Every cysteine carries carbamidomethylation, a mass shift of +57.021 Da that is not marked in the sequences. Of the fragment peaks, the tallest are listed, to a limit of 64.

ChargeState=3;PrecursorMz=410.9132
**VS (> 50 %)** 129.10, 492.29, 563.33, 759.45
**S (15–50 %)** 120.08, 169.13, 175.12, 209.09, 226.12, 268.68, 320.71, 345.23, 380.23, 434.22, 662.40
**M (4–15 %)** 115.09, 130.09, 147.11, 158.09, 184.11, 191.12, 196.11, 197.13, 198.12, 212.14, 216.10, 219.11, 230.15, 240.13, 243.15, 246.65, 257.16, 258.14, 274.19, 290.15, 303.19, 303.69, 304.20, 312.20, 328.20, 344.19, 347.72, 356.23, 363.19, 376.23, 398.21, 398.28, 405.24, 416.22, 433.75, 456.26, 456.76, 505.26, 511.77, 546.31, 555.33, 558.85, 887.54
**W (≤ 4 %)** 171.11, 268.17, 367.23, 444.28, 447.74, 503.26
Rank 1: [Carbamyl]-AKTKPVAFAVR
Est. probability: 90%
Elemental formula: C56H95N17O14; Mass error: -5.4 ppm; Share of listed intensity explained: 62%
Annotation:
175.12  y1
274.19  y2
345.23  y3
492.29  y4
246.65  y4++
563.33  y5
662.40  y6
759.45  y7
380.23  y7++
887.54  y8
444.28  y8++
558.85  y10++
243.15  b2
344.19  b3
158.09  y1-NH3
257.16  y2-NH3
328.20  y3-NH3
546.31  y5-NH3
226.12  b2-NH3
405.24  precursor-NH3+++
169.13  internal PV-CO
171.11  internal VA
191.12  internal AF-CO
197.13  internal PV
212.14  internal KT-H2O
219.11  internal AF
230.15  internal KT
268.17  internal PVA
290.15  internal AFA
120.08  imm(F)

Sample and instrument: Species of origin: Homo sapiens. Proteins were cut into peptides with trypsin. Fragmentation used: HCD.